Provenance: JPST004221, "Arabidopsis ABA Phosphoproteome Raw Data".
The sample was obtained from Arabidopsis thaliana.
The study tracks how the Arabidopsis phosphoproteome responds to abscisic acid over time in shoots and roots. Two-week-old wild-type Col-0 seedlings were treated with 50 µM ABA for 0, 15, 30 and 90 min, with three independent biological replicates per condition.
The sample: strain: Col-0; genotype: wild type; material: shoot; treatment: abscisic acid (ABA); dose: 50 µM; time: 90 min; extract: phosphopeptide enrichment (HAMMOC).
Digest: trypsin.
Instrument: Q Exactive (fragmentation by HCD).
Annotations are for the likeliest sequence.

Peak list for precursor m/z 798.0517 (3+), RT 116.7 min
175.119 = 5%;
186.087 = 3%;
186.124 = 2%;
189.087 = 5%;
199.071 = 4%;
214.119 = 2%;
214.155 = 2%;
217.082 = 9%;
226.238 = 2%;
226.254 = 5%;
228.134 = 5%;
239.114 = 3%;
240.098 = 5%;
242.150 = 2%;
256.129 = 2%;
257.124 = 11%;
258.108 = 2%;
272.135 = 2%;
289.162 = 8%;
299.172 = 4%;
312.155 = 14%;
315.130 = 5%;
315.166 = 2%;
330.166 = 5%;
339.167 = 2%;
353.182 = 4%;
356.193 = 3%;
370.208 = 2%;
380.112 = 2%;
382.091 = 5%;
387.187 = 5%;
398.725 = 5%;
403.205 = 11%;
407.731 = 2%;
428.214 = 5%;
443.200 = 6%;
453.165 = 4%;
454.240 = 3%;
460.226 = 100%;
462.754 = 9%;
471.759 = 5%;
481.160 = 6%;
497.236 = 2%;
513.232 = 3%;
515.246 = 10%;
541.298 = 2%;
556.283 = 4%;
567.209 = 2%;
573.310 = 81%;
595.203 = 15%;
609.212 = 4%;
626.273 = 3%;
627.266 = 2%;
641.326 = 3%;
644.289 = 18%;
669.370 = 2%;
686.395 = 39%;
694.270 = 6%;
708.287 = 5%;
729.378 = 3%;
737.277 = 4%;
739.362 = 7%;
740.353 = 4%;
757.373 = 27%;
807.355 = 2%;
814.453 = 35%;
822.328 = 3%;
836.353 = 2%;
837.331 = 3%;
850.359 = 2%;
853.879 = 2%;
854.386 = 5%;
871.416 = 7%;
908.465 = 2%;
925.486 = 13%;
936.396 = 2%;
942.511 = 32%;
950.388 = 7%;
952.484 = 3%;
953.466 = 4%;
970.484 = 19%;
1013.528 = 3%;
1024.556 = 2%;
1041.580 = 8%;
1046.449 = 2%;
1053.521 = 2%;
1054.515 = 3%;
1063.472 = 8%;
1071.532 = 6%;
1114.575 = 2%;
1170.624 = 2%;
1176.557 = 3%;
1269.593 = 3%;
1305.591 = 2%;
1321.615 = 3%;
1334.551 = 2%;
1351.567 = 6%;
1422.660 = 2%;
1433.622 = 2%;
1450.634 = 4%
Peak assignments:
y1 175.119
y2 289.162
y3 403.205
y4 460.226
y5 573.310
y6 686.395
y7 814.453
y7^2+ 407.731
y8 942.511
y8^2+ 471.759
y9 1041.580
y10 1170.624
y11 1321.615
y12 1422.660
b2 217.082
b3 330.166
b4 387.187
b5 515.246
b6 644.289
b7 757.373
b8 871.416
b9 970.484
b10 1071.532
b12 1351.567
b13 1450.634
y2-NH3 272.135
y4-NH3 443.200
y5-NH3 556.283
y6-NH3 669.370
y8-NH3 925.486
y9-NH3 1024.556
b2-H2O 199.071
b3-H2O 312.155
b5-H2O 497.236
b6-H2O 626.273
b6-NH3 627.266
b7-H2O 739.362
b7-NH3 740.353
b8-NH3 854.386
b9-NH3 953.466
b10-H2O 1053.521
b12-NH3 1334.551
b13-NH3 1433.622
a2 189.087
a7 729.378
internal GQ 186.087
internal NV-CO 186.124
internal NV 214.119
internal QL-CO 214.155
internal IN 228.134
internal QE-H2O 240.098
internal QL 242.150
internal QQ 257.124
internal QE 258.108
internal LGQ 299.172
internal GQE 315.130
internal NVT 315.166
internal VQQ 356.193
internal QQL 370.208
internal C(+47.98)EV 380.112
internal TC(+47.98)E 382.091
internal LGQE 428.214
internal VTC(+47.98)E 481.160
Call: DTLGQEINVTC(+47.98)EVQQLLGNNR (fairly confident)
Mods: trioxidation on C11
Molecular formula: C96H162N30O39S
Theoretical neutral mass: 2391.1336 Da
From protein: ATP synthase subunit beta, chloroplastic (atpB, P19366)
Protein's organism: Arabidopsis thaliana
Neutral mass: 2391.133 Da
Order not fixed by the main ion series: D1-T2